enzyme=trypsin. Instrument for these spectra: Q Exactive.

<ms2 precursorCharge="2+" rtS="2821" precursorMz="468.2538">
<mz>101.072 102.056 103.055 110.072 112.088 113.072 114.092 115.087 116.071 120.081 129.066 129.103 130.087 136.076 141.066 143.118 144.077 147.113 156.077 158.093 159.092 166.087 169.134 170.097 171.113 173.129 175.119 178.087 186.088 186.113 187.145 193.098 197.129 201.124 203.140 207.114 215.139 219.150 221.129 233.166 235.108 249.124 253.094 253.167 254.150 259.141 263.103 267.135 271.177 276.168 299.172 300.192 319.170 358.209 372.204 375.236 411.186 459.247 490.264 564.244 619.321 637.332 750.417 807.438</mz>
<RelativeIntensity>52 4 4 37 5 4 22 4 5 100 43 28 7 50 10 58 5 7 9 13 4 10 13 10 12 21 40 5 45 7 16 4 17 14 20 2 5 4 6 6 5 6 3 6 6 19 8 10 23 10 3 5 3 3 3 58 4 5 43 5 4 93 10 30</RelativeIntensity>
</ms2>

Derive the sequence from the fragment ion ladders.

Precursor m/z 468.2538 at 2+ works out to 934.493 Da neutral mass.

y series, read from the C-terminus, starting from water plus a proton (19.018):
y1 175.119: +156.101 = R
y2 276.168: +101.049 = T
y3 375.236: +99.068 = V
y4 490.264: +115.028 = D
y5 637.332: +147.068 = F
y6 750.417: +113.085 = L/I
y7 807.438: +57.021 = G
From the end of the y ladder to the whole peptide (MH+): 128.06 = a gap that fits Q, or A + G (order open)

Reading from the N-terminal end, the b series starts at a proton (1.007):
b ion 129.066: +128.059 = a gap that fits Q, or A + G (order open)
b ion 186.088: +57.022 = G
b ion 299.172: +113.084 = L/I

Partial sequence: [128.059 Da]GLFDVTR. Each L may be isoleucine.

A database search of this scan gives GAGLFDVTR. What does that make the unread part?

Gap 128.059 -> GA (128.059)
Peptide mass: 934.487 Da (calculated).

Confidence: near certain
Fragment annotation: 101.07 a2, 112.09 R-NH3 immonium, 120.08 F immonium, 129.07 b2, 143.12 int(GL-CO), 158.09 a3, 171.11 int(GL), 173.13 int(VT-CO), 175.12 y1, 186.09 b3, 201.12 int(VT), 235.11 int(FD-CO), 259.14 y2-NH3, 263.10 int(FD), 271.18 a4, 276.17 y2, 299.17 b4, 319.17 y5^2, 358.21 y3-NH3, 375.24 y3, 459.25 precursor-H2O^2, 490.26 y4, 619.32 y5-H2O, 637.33 y5, 750.42 y6, 807.44 y7